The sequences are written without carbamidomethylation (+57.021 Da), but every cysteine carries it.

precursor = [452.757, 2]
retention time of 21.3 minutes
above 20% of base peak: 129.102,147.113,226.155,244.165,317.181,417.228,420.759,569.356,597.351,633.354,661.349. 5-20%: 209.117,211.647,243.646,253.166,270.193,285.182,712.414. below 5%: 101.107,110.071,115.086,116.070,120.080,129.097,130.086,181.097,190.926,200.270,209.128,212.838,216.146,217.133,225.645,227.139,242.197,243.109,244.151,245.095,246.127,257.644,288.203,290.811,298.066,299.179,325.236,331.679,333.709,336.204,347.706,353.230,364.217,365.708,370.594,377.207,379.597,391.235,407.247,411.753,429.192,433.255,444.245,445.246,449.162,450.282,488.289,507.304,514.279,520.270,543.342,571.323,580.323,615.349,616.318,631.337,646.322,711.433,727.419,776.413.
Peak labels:
- y1 +K, 147.113
- y2 +P, 244.165
- y3 +F, 391.235
- y4 +P, 488.289
- b2 +LR, 270.193
- b3 +M[+15.9949], 417.228
- b4 +P, 514.279
- b4^2, 257.644
- b5 +F, 661.349
- y1-H2O, 129.102
- y1-NH3, 130.086
- y2-H2O, 226.155
- y2-NH3, 227.139
- y5-CH4SO, 571.323
- b2-NH3, 253.166
- b3-CH4SO, 353.230
- b4-CH4SO, 450.282
- b5-CH4SO, 597.351
- a2, 242.197
- a5, 633.354
- prec-CH4SO^2, 420.759
- prec-NH3^2, 444.245
- imm. K, 101.107
- imm. F, 120.080
Leading candidate: LRM[+15.9949]PFPK
Chance of being right: 99%
Molecular formula: C42H69N11O9S
Theoretical neutral mass: 903.5000 Da
Intensity explained: 65%
Bond coverage: 5 of 6
From protein: Putative auto-transporter adhesin head GIN domain-containing protein (Fjoh_1016, A5FL70)
Residues: 69-75
Organism: Flavobacterium johnsoniae
Measured neutral mass: 903.499 Da
Stretches of unproven order: L1-R2

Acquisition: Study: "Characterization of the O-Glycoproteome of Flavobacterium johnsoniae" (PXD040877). The biological material was derived from Flavobacterium johnsoniae UW101. Conditions of this sample: strain: UW101; extract: SDS-PAGE gel bands, trypsin digest. Proteolysis was carried out with trypsin. These spectra were measured on Orbitrap Fusion Lumos.